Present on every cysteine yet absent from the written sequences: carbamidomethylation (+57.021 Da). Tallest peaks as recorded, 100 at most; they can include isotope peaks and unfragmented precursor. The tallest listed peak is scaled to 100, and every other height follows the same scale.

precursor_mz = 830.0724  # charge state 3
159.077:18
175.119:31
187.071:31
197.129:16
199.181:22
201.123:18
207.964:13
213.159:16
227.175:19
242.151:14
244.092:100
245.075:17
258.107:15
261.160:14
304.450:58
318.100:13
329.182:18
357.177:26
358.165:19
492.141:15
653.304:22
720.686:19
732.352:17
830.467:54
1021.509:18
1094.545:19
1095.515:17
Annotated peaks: y1+ (175.119) | y8+ (1021.509) | b2+ (187.071) | b3+ (244.092) | b4+ (357.177) | a2+ (159.077) | a4+ (329.182) | internal-LL-CO (199.181) | internal-VI (213.159) | internal-LL (227.175) | internal-IQ (242.151) | internal-DE (245.075) | internal-QE (258.107)
Best hit: DAGLLDEVIQEFHQELVETM(+15.99)R (0.90)
Modifications: oxidation on M20
Elemental formula: C107H170N28O38S
Theoretical neutral mass: 2487.1952 Da
Backbone bonds with an ion: 5 of 20
Protein: Glucocorticoid modulatory element-binding protein 2 (GMEB2, Q9UKD1)
Taxon: Homo sapiens
Precursor neutral mass: 2487.195 Da
Residues whose order the peaks leave open: D1-A2, L5-H13, Q14-M20

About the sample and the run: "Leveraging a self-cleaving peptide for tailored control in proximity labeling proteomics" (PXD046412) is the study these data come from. Origin (species): Homo sapiens. Recorded for this sample: material: cells; extract: streptavidin pull-down of biotinylated proteins. Digested with trypsin. The mass spectrometer used for acquisition was Q Exactive HF. Fragments with a clear isotope pattern were recalculated as singly charged ions.